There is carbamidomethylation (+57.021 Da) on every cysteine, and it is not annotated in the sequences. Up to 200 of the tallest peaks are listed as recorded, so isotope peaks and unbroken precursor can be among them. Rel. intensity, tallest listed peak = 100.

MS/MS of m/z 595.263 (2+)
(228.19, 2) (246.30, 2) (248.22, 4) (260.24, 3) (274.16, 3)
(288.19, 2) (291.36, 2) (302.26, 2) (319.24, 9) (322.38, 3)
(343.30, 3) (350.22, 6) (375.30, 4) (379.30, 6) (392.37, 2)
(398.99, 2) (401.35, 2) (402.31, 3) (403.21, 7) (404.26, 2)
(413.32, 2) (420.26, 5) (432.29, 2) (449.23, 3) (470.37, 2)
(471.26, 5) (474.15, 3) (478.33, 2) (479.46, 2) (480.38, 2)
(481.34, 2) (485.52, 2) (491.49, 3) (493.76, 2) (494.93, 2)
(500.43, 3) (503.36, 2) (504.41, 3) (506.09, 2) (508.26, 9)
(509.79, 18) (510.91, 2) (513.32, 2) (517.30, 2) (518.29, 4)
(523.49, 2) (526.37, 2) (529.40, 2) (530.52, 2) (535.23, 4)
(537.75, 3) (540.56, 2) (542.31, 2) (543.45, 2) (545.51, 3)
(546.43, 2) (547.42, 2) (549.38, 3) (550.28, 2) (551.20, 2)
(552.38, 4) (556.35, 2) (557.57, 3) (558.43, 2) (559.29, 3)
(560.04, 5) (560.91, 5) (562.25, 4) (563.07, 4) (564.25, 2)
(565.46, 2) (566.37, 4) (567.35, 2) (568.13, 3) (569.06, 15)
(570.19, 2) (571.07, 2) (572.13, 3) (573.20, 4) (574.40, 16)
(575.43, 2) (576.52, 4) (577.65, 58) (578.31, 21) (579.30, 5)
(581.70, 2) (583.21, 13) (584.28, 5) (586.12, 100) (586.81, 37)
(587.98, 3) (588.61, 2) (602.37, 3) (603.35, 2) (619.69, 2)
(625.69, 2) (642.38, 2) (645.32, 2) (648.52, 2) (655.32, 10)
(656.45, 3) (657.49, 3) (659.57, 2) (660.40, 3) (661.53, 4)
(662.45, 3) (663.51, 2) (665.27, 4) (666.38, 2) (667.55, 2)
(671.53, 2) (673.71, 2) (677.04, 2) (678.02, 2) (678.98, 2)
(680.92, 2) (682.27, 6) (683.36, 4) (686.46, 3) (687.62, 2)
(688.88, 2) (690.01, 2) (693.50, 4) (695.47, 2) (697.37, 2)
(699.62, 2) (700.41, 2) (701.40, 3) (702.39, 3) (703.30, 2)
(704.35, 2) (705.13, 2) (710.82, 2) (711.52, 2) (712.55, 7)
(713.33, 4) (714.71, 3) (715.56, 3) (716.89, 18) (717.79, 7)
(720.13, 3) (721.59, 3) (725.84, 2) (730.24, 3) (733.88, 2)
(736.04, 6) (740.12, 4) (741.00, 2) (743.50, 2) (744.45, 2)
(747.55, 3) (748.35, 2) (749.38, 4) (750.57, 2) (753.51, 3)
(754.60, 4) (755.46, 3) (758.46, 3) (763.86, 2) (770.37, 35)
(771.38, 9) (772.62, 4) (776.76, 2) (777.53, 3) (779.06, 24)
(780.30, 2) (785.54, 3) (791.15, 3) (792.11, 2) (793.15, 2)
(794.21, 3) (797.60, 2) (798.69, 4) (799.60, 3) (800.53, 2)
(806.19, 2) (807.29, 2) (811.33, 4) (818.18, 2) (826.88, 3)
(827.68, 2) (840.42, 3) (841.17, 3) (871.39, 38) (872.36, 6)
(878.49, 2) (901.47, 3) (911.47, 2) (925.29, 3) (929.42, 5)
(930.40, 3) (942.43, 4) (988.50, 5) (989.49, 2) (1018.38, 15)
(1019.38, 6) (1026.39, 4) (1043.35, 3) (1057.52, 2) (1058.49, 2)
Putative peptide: GNFTDFEMTK [confident, 99%]
Modifications: none
Chemical formula: C52H76N12O18S
Monoisotopic mass: 1188.5121 Da
Matched intensity: 33%
Backbone bonds with an ion: 8 of 9
What each peak is:
m/z 248.22: y2
m/z 379.30: y3
m/z 508.26: y4
m/z 655.32: y5
m/z 770.37: y6
m/z 871.39: y7
m/z 1018.38: y8
m/z 509.79: y8^2
m/z 319.24: b3
m/z 420.26: b4
m/z 535.23: b5
m/z 682.27: b6
m/z 811.33: b7
m/z 942.43: b8
m/z 1043.35: b9
m/z 403.21: b4-17
m/z 665.27: b6-17
m/z 1026.39: b9-17
m/z 586.12: p-18^2
m/z 404.26: b4-17 M+1
m/z 656.45: y5 M+1
m/z 666.38: b6-17 M+1
m/z 683.36: b6 M+1
m/z 771.38: y6 M+1
m/z 872.36: y7 M+1
m/z 1019.38: y8 M+1

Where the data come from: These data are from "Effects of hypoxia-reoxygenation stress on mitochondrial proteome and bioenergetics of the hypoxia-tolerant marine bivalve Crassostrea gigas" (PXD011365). The analysed material came from Magallana gigas. Sample conditions: material: gill mitochondria; extract: phosphoprotein-enriched mitochondrial proteins. Protease: trypsin. Fragment masses are of low resolution, good to about 0.5 m/z.